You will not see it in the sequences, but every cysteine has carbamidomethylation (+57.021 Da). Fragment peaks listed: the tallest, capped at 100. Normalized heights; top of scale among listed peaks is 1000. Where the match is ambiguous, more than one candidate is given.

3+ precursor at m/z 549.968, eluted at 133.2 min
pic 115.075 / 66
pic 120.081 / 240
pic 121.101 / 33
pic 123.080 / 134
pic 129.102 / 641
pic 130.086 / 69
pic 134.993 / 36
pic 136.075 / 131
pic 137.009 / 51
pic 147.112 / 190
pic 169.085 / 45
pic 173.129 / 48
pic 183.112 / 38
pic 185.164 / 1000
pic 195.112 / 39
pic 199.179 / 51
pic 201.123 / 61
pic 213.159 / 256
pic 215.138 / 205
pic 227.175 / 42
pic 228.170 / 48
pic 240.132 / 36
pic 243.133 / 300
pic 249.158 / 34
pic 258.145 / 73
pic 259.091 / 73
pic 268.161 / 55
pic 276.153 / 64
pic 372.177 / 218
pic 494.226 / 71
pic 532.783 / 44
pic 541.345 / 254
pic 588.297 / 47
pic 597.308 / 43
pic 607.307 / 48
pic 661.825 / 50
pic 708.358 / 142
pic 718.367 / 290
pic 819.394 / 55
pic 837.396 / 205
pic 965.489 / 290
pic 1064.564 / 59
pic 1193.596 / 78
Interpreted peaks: 129.102 y1-H2O | 130.086 y1-NH3 | 147.112 y1 | 173.129 internal-LS-CO | 183.112 internal-LS-H2O | 185.164 a2 | 199.179 internal-IL-CO | 201.123 internal-LS | 213.159 b2 | 215.138 internal-TL | 227.175 internal-IL | 228.170 internal-VK | 243.133 internal-LE | 258.145 y2-H2O | 259.091 internal-EE | 276.153 y2 | 372.177 internal-LEE | 494.226 y4 | 532.783 y9^2 | 588.297 y10-H2O^2 | 597.308 y10^2 | 607.307 y5 | 661.825 y11^2 | 708.358 y6 | 718.367 y12^2 | 819.394 y7-H2O | 837.396 y7 | 965.489 y8 | 1064.564 y9 | 1193.596 y10
Proposed sequence: VILEEVKETLSMEK (very strong, 99%)
Modified residues: none | Calculated monoisotopic mass: 1646.8801 Da | Explained intensity: 81% | Bond coverage: 11 of 13 | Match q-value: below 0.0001 | Order taken from the database: V1-I2, S11-M12

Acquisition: Species listed for the study: Macaca mulatta and Rattus norvegicus. Recorded for this sample: material: dorsolateral prefrontal cortex; time: 15.5 years of age; age group: young; extract: heat-stable fraction, total lysate (unenriched). Enzymatic digestion was performed using trypsin. Instrument of acquisition: Q Exactive.